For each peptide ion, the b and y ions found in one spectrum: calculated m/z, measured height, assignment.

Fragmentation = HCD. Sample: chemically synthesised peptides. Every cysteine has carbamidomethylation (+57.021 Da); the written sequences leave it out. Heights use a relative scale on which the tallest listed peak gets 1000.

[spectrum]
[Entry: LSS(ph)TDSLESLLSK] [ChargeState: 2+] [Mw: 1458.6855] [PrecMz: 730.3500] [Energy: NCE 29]
mz,I,ion
147.11,300,y1
201.12,530,b2
234.14,680,y2
347.23,400,y3
368.12,130,b3
460.31,150,y4
547.34,570,y5
584.20,120,b5
676.39,910,y6
789.47,470,y7
876.50,1000,y8
991.53,770,y9
1092.58,440,y10
1259.58,380,y11
1346.61,140,y12

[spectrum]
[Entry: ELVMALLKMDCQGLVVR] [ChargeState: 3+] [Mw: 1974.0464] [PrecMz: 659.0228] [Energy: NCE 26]
mz,I,ion
175.12,30,y1
243.13,380,b2
274.19,40,y2
342.20,160,b3
373.26,60,y3
473.24,10,b4
486.34,40,y4
543.36,170,y5
544.28,30,b5
603.31,270,y10^2
659.85,480,y11^2
671.42,70,y6
716.39,520,y12^2
751.91,880,y13^2
817.43,1000,y14^2
831.45,60,y7
866.97,550,y15^2
923.51,10,y16^2
946.48,70,y8
1077.52,130,y9
1205.61,40,y10

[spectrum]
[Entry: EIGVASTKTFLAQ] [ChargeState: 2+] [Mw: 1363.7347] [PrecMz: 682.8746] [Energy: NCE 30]
mz,I,ion
147.08,1000,y1
218.11,120,y2
243.13,330,b2
300.16,270,b3
399.22,150,b4
470.26,80,b5
609.84,60,b12^2
707.41,60,y6
887.48,80,b9
895.49,140,y8
966.53,260,y9
1034.55,60,b10

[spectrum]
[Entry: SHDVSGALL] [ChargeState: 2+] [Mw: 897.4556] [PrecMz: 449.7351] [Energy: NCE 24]
mz,I,ion
132.10,400,y1
225.10,10,b2
245.19,150,y2
327.65,60,b7^2
340.13,20,b3
384.19,40,b8^2
439.19,40,b4
526.23,20,b5
583.25,50,b6
654.28,1000,b7
767.37,640,b8

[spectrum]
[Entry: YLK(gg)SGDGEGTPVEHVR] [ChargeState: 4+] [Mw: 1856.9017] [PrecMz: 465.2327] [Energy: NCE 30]
mz,I,ion
175.12,80,y1
206.13,20,y3^2
246.14,20,y6^3
270.65,10,y4^2
274.19,50,y2
277.15,90,b2
320.18,20,y5^2
368.71,1000,y6^2
411.25,130,y3
419.23,70,y7^2
447.74,120,y8^2
512.26,30,y9^2
519.29,50,b3
527.93,40,y14^3
540.29,340,y4
540.78,70,y10^2
598.29,20,y11^2
606.32,10,b4
626.80,30,y12^2
639.36,180,y5
663.35,10,b5
670.32,60,y13^2
736.41,650,y6
778.37,20,b6
835.39,20,b7
837.46,10,y7
894.48,50,y8

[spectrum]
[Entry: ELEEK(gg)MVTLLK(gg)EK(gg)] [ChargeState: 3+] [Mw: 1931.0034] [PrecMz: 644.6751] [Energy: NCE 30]
mz,I,ion
243.13,150,b2
261.16,340,y1
372.18,560,b5^2
390.20,360,y2
429.76,50,y5^2
480.28,40,y6^2
501.22,80,b4
537.76,20,b8^2
594.30,20,b9^2
632.34,1000,y3
716.40,70,y9^2
743.36,50,b5
745.42,830,y4
771.91,40,b11^2
780.92,30,y10^2
836.43,60,b12^2
858.50,270,y5
874.40,110,b6
901.99,30,y12^2
959.55,390,y6
973.47,70,b7
1058.62,80,y7
1074.51,90,b8
1187.60,40,b9
1189.66,30,y8
1300.68,30,b10